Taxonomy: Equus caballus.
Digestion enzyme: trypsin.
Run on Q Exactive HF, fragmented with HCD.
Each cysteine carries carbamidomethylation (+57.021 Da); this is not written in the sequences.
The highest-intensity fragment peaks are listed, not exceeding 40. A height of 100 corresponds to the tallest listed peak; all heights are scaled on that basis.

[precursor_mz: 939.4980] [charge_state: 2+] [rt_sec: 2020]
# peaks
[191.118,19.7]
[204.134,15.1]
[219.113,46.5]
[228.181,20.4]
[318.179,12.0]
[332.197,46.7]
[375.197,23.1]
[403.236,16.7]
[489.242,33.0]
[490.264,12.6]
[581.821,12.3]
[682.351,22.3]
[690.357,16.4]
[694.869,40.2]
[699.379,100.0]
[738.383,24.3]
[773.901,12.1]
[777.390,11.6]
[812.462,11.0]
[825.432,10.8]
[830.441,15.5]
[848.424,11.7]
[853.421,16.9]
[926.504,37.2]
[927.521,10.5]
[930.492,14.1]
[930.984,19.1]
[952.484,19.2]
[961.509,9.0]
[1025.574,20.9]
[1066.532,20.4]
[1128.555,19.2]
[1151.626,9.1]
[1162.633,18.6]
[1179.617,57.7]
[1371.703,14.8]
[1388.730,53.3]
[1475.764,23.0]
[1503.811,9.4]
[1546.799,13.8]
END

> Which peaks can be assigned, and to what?
y2 +GK 204.134 | y3 +N 318.179 | y4 +G 375.197 | y5 +N 489.242 | y7 +PI 699.379 | y8 +L 812.462 | y9 +N 926.504 | y10 +V 1025.574 | y11 +H 1162.633 | y11 2+ 581.821 | y13 +PE 1388.730 | y13 2+ 694.869 | y14 +S 1475.764 | y14 2+ 738.383 | y15 +A 1546.799 | y15 2+ 773.901 | y16 2+ +L 830.441 | b2 +AF 219.113 | b3 +L 332.197 | b4 +A 403.236 | b5 +S 490.264 | b8 +PEH 853.421 | b9 +V 952.484 | b10 +N 1066.532 | b11 +L 1179.617 | y7-NH3 682.351 | y13-NH3 1371.703 | a2 191.118 | a11 1151.626 | precursor-H2O 2+ 930.492 | precursor-NH3 2+ 930.984 | internal-PEHVNL 690.357

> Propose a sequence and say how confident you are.
AFLASPEHVNLPINGNGK, very high

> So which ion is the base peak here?
Peak m/z 699.379 -> y7: the last 7 residues (PINGNGK), charge 1+.

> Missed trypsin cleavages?
The peptide contains none.